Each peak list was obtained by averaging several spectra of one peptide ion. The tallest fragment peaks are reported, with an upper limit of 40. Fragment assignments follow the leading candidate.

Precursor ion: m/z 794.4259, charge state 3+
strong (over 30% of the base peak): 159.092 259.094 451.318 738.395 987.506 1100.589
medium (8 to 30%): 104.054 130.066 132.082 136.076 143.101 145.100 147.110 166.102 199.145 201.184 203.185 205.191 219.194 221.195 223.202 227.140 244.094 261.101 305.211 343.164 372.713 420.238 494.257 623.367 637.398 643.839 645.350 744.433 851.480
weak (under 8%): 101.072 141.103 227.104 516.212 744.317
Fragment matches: 451.318 y1 +K(+304.21), 623.367 y3 +GD, 738.395 y4 +N(+0.98), 851.480 y5 +L, 420.238 b1 +(+304.21)-N(+0.98), 645.350 b4 +GPA, 987.506 b7 +VQD, 1100.589 b8 +L, 244.094 internal QD, 343.164 internal VQD, 101.072 imm Q, 104.054 imm M, 159.092 imm W, 305.211 tag ion
Best match: (+304.21)-N(+0.98)GPAVQDLWMLLN(+0.98)GDK(+304.21), secure, 99%
Mods: an iTRAQ 8-plex tag on the N-terminus, deamidation on N1, deamidation on N13 and an iTRAQ 8-plex tag on K16; Molecular formula: C92[13C]14H169N25[15N]2O32S; Explained intensity: 52%; Backbone bonds with an ion: 8 of 15; Organism: Escherichia coli; Order taken from the database: G2-A4, V5-D7, W9-L11, G14-D15

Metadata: Sample from Escherichia coli. The data were collected using HCD fragmentation.